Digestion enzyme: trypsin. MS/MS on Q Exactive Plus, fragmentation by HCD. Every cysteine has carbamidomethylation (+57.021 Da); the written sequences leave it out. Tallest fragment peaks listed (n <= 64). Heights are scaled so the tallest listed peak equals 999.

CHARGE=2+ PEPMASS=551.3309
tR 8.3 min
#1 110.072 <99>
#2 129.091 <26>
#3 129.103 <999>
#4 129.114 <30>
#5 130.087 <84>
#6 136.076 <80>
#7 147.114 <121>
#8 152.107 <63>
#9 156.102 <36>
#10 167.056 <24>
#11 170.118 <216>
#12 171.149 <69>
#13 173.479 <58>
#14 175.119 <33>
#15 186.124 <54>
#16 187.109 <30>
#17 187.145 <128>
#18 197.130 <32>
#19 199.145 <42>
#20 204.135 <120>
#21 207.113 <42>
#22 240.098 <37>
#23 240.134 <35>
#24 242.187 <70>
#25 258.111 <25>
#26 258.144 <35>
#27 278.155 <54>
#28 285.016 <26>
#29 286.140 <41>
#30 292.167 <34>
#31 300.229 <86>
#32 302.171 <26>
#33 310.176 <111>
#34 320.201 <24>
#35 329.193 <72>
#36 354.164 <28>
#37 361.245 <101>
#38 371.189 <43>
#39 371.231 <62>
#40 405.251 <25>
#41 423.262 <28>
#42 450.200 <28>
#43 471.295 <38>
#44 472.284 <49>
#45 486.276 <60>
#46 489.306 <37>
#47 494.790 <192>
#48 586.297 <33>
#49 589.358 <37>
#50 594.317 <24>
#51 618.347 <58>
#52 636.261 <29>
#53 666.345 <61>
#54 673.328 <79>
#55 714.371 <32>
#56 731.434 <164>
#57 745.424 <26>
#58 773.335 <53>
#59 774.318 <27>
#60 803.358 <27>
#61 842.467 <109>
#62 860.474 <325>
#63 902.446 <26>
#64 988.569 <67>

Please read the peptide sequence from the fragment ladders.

The precursor sits at m/z 551.3309 with charge 2+, so the neutral mass is 1100.647 Da.

With water plus a proton (19.018) as the starting point, the y ladder from the C-terminus reads:
y1 147.114: +128.096 = K
y(n) 361.245: +214.131 = possibly L/I + T (order not shown)
y(n) 489.306: +128.061 = Q
y(n) 618.347: +129.041 = E
y(n) 731.434: +113.087 = L/I
y(n) 860.474: +129.040 = E
y(n) 988.569: +128.095 = K
MH+ exceeds the last y ion by 113.09, corresponding to L/I

From the N-terminus, the b series, with one proton (1.007) as its origin:
b2 242.187: +241.180 = possibly K + L/I (order not shown)
b3 371.231: +129.044 = E

Combined: LKELEQ(214.131 Da)K. These steps give only the mass of each gap. L is written for L/I.

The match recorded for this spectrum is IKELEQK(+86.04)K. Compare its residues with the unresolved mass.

214.131 Da is K(+86.04), whose residues add up to 214.132.
Calculated mass 1100.644 Da; observed 1100.647 Da.

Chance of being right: 0.90
Peak labels: 129.10 [y1-18], 130.09 [y1-17], 147.11 [y1], 242.19 [b2], 361.25 [y2], 371.23 [b3], 471.30 [y3-18], 472.28 [y3-17], 486.28 [y7-17(2+)], 489.31 [y3], 494.79 [y7(2+)], 618.35 [y4], 731.43 [y5], 842.47 [y6-18], 860.47 [y6], 988.57 [y7]